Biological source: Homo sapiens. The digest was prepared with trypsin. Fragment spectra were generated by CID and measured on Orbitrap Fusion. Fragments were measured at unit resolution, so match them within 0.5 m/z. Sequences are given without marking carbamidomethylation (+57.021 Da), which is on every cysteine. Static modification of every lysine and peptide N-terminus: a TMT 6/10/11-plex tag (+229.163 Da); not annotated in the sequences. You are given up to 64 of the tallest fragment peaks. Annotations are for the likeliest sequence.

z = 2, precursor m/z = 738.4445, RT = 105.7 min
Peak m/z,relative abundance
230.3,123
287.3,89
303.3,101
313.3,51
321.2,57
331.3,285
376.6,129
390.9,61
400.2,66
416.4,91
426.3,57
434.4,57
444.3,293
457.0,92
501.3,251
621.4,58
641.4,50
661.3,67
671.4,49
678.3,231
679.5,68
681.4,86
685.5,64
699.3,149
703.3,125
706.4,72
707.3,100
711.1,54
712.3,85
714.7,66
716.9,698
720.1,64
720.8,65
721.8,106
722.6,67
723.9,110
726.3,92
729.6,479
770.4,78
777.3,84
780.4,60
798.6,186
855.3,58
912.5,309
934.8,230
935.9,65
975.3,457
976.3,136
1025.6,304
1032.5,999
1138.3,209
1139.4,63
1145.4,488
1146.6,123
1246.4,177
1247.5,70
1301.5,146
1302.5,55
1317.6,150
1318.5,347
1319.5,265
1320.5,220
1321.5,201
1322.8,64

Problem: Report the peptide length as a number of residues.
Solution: It has 12 residues.

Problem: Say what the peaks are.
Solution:
y5	621.4
y6	678.3
y7	777.3
y9	975.3
y10	1032.5
y11	1145.4
b1	331.3
b2	444.3
b3	501.3
b5	699.3
b6	798.6
b8	912.5
b9	1025.6
b11	1301.5
y2-NH3	321.2
y6-NH3	661.3
b2-H2O	426.3
b5-H2O	681.4
b6-H2O	780.4
a1	303.3
a2	416.4
a5	671.4
a6	770.4
precursor-H2O++	729.6
y6 iso1	679.5
y9 iso1	976.3
y11 iso1	1146.6
b11 iso1	1302.5

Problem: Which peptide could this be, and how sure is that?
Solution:
1. TLGPTVGGLLYR [very high, 99%]

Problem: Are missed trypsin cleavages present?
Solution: No site was missed.